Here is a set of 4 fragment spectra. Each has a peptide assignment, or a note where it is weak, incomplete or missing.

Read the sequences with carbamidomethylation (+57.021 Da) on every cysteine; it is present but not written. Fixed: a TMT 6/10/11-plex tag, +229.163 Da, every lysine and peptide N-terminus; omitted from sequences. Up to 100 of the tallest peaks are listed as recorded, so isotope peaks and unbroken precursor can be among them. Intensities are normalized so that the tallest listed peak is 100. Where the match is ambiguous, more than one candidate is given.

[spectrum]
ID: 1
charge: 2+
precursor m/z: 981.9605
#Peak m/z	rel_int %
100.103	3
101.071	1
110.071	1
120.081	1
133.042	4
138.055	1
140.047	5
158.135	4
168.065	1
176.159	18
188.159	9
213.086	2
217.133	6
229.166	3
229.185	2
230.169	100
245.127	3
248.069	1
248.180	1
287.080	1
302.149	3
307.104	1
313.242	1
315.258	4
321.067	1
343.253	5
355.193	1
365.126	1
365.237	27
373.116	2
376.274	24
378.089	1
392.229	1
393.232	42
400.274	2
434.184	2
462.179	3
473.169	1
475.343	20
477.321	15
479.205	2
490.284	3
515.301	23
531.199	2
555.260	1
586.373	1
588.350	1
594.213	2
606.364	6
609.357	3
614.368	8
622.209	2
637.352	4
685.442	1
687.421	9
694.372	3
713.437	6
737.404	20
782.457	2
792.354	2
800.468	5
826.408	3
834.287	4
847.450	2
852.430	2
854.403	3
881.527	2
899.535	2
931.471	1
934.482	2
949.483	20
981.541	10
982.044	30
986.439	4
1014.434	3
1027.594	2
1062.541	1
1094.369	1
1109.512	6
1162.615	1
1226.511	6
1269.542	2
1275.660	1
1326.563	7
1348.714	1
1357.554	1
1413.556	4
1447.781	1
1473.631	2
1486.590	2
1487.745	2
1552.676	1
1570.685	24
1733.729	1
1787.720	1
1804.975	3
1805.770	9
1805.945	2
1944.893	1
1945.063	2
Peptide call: YPFGCCPDMETK (prob. 0.99)
Cleavages seen: 11 of 11 | Residues whose order the peaks leave open: none
Peak annotations:
Imm-F: 120.081
Imm-C(cam): 133.042
internal-PD: 213.086
internal-PF-28: 217.133
cleaved tag: 230.169
internal-PF: 245.127
internal-PFG: 302.149
internal-CC: 321.067
internal-FGC: 365.126
a1: 365.237
internal-CPD: 373.116
y1: 376.274
internal-GCC: 378.089
b1: 393.232
internal-PFGC: 462.179
internal-PDME: 473.169
y2: 477.321
b2: 490.284
y7(2+): 555.260
y3-18: 588.350
y3: 606.364
a3: 609.357
internal-PFGCC: 622.209
b3: 637.352
b4: 694.372
y4: 737.404
a5: 826.408
y5: 852.430
b5: 854.403
y6-18: 931.471
y6: 949.483
a6: 986.439
b6: 1014.434
y7: 1109.512
b8: 1226.511
y8: 1269.542
y9: 1326.563
b9: 1357.554
y10: 1473.631
b10: 1486.590
y11-18: 1552.676
y11: 1570.685

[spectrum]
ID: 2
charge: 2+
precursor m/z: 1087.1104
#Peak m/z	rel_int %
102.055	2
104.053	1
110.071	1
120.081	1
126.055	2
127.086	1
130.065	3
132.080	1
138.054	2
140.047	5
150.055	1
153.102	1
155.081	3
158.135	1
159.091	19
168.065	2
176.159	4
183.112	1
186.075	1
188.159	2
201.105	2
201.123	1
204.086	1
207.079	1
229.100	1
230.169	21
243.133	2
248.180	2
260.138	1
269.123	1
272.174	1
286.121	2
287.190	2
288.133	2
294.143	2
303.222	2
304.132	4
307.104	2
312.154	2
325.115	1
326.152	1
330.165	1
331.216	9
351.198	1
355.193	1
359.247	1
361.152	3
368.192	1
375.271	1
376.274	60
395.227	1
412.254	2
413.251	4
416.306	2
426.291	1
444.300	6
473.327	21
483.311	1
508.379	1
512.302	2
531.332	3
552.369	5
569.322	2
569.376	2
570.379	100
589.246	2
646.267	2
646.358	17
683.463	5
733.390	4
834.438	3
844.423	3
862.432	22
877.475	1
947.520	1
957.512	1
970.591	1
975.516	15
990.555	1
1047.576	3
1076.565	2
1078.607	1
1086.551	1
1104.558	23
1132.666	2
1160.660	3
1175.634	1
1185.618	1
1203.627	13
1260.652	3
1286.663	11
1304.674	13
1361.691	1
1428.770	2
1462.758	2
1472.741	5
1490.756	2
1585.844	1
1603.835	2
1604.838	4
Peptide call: TISDSEIEVTWIPPK (prob. 0.99)
Cleavages seen: 14 of 14 | Residues whose order the peaks leave open: none
Peak annotations:
Imm-E: 102.055
Imm-W: 159.091
internal-IS-18: 183.112
internal-IS: 201.123
cleaved tag: 230.169
internal-EI: 243.133
internal-TW-28: 260.138
internal-TW: 288.133
a1: 303.222
internal-SEI-18: 312.154
internal-SEI: 330.165
b1: 331.216
y1-17: 359.247
y1: 376.274
a2: 416.306
b2-18: 426.291
b2: 444.300
y2: 473.327
b3: 531.332
y3-18: 552.369
y3: 570.379
b4: 646.358
y4: 683.463
b5: 733.390
a6: 834.438
b6-18: 844.423
b6: 862.432
a7: 947.520
b7-18: 957.512
y6: 970.591
b7: 975.516
a8: 1076.565
b8: 1104.558
a9: 1175.634
b9-18: 1185.618
b9: 1203.627
b10-18: 1286.663
b10: 1304.674
a11: 1462.758
b11-18: 1472.741
b11: 1490.756
b12: 1603.835

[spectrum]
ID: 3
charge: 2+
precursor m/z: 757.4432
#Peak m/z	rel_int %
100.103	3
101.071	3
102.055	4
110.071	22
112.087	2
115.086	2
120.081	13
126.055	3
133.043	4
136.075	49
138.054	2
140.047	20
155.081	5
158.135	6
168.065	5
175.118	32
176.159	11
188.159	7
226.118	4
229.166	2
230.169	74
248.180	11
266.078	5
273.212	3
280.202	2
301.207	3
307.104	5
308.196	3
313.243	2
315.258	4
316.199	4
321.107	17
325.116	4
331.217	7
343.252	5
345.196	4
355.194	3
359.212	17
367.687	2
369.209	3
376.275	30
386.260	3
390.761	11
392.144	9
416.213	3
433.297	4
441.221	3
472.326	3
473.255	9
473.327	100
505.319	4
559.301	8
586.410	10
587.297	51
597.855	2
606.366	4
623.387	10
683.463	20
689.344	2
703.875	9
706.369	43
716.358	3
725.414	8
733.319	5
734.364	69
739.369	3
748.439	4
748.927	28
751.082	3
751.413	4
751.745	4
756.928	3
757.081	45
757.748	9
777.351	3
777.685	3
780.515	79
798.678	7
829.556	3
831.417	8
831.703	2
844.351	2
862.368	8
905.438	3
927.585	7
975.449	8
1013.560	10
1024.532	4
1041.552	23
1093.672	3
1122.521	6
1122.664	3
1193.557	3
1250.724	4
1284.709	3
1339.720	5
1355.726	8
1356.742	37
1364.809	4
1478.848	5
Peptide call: ENNFPPLPK (prob. 0.99)
Cleavages seen: 8 of 8 | Residues whose order the peaks leave open: none
Peak annotations:
Imm-E: 102.055
Imm-F: 120.081
cleaved tag: 230.169
internal-PPL: 308.196
a1: 331.217
b1: 359.212
y1: 376.275
y5(2+): 390.761
b2: 473.255
y2: 473.327
a3: 559.301
y3: 586.410
b3: 587.297
y4: 683.463
a4: 706.369
b4-18: 716.358
b4: 734.364
precursor-18(2+): 748.439
precursor-17(2+): 748.927
y5: 780.515
b5: 831.417
y6: 927.585
a7: 1013.560
b7-17: 1024.532
b7: 1041.552

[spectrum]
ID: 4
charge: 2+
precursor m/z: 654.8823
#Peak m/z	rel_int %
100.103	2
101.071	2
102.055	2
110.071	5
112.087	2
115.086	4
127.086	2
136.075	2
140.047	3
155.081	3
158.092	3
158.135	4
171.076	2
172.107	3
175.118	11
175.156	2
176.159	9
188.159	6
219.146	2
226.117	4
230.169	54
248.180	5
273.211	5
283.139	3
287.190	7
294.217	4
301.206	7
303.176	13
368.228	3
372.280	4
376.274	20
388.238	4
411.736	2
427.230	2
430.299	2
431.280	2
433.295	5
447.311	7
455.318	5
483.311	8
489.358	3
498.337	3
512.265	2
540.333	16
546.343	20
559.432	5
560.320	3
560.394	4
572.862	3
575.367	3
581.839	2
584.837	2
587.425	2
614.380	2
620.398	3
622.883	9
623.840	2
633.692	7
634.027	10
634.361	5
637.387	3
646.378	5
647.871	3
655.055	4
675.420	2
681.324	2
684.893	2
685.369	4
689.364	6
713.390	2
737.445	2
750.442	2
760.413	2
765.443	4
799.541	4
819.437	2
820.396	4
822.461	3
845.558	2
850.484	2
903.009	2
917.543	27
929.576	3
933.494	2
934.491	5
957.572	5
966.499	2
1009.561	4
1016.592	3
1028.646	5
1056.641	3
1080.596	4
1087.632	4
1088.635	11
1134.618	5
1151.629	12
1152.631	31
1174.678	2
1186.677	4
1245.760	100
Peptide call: ASATEMLK (prob. 0.50) / ASATEMIK (prob. 0.35)
Peak annotations for the first candidate:
Imm-E: 102.055
cleaved tag: 230.169
a1: 273.211
b1: 301.206
y1: 376.274
b2: 388.238
a3: 431.280
y2: 489.358
b4: 560.320
y3: 620.398
b5: 689.364
y5: 850.484
b7: 933.494

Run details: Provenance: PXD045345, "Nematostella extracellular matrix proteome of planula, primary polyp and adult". The sample was obtained from Nematostella vectensis. Proteolysis was carried out with trypsin. Instrument: Q Exactive.